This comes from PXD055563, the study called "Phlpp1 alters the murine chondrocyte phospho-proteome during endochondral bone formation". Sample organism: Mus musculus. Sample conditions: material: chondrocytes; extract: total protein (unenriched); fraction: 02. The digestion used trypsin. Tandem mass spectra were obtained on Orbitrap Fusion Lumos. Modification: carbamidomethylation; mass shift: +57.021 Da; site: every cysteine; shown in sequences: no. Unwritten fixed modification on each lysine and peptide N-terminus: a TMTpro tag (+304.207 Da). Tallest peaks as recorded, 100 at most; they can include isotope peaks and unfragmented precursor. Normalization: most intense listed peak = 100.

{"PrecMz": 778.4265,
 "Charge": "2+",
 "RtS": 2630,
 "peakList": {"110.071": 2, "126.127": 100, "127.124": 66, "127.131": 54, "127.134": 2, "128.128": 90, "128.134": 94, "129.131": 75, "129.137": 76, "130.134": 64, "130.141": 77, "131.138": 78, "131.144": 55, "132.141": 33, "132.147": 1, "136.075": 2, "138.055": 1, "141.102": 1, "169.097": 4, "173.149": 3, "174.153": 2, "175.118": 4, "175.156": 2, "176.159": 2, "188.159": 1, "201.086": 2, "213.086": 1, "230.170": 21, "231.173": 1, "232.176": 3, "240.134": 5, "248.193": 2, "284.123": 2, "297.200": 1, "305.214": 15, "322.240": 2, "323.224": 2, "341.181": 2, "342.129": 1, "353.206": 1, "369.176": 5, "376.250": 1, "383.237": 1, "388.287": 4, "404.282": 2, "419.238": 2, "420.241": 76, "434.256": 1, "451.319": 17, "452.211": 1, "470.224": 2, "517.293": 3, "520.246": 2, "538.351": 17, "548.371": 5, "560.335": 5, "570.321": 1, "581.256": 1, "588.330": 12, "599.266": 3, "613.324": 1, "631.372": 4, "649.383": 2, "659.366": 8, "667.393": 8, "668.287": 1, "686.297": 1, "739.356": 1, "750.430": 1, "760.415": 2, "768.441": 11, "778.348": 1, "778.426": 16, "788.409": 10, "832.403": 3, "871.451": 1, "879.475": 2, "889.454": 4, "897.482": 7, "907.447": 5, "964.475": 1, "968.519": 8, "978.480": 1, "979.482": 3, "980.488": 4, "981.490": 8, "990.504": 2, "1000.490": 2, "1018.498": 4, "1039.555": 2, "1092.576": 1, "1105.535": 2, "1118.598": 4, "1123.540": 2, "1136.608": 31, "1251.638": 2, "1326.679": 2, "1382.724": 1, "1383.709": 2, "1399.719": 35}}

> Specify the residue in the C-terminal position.
That is lysine (K).

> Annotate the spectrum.
reporter = 126.127 | reporter = 127.124 | reporter = 127.131 | reporter = 127.134 | reporter = 128.128 | reporter = 128.134 | reporter = 129.131 | reporter = 129.137 | reporter = 130.134 | reporter = 130.141 | reporter = 131.138 | reporter = 131.144 | reporter = 132.141 | reporter = 132.147 | int(PA-CO) = 141.102 | int(PA) = 169.097 | int(AE) = 201.086 | int(PAA) = 240.134 | whole tag = 305.214 | int(PAAE) = 369.176 | b1 = 420.241 | y1 = 451.319 | int(PAAET) = 470.224 | b2 = 517.293 | y2 = 538.351 | a3 = 560.335 | b3-H2O = 570.321 | b3 = 588.330 | int(PAAETE) = 599.266 | a4 = 631.372 | y3-H2O = 649.383 | b4 = 659.366 | y3 = 667.393 | y4-H2O = 750.430 | a5 = 760.415 | y4 = 768.441 | prec²⁺ = 778.426 | b5 = 788.409 | b6-H2O = 871.451 | y5-H2O = 879.475 | b6 = 889.454 | y5 = 897.482 | y6 = 968.519 | a7 = 990.504 | b7-H2O = 1000.490 | b7 = 1018.498 | y7 = 1039.555 | b8 = 1105.535 | y8-H2O = 1118.598 | y8 = 1136.608

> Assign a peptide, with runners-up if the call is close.
DPAAETESK (0.99)